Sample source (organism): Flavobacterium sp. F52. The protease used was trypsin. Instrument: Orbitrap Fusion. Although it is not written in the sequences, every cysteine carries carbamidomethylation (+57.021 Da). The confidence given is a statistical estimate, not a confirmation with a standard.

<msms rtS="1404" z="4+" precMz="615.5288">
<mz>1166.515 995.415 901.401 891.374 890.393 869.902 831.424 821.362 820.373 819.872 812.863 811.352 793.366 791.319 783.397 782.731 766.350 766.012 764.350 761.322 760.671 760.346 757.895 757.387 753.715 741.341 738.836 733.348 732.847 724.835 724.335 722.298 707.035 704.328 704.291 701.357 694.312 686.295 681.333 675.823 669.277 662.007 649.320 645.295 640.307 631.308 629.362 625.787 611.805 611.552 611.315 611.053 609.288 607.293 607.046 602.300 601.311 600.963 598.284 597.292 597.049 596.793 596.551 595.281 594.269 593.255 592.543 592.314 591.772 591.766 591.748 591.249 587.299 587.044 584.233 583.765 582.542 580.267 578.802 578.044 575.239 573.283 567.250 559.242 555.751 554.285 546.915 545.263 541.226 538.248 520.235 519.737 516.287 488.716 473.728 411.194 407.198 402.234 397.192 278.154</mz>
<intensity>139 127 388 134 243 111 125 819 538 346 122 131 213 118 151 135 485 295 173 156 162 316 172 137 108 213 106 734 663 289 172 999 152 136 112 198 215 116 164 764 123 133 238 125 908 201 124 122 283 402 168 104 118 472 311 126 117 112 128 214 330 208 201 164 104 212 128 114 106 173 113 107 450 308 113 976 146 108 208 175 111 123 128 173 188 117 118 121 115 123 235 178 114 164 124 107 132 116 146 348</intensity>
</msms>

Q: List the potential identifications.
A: YGEKEEVCNAIGAHHDEIEMK
Confidence: secure, 99%
Alternative assignments: none in contention

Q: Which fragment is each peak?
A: y2 = 278.154, y3 = 407.198, y8++ = 519.737, b14+++ = 520.235, y10++ = 583.765, y5-H2O = 631.308, y11++ = 640.307, y5 = 649.320, y12++ = 675.823, y13-NH3++ = 724.335, y13-NH3++ 13C = 724.835, y13++ = 732.847, y13++ 13C = 733.348, y6 = 764.350, y20+++ = 766.012, y20+++ 13C = 766.350, y14++ = 812.863, precursor+++ = 820.373, y7 = 901.401, b8 = 995.415, y10 = 1166.515